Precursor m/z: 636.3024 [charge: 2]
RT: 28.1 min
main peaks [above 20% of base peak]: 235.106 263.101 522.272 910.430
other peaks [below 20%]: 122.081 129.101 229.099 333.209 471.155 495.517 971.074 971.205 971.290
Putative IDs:
1. DFVSTAEPMFK | good
Modifications: none
Calculated mass: 1270.5904 Da
Bonds covered: 3 of 10
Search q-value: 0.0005
Taxon: Spironucleus salmonicida
Stretches of unproven order: D1-F2, S4-E7, P8-K11
Peak identities: {"129.101": "y1-H2O", "229.099": "internal PM", "235.106": "a2", "263.101": "b2", "522.272": "y4", "910.430": "y8"}

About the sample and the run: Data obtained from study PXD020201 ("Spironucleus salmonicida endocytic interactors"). Material from Spironucleus salmonicida was analysed. The sample: extract: native anti-HA co-immunoprecipitation eluate. The digestion used trypsin. Measured on Orbitrap Fusion Lumos.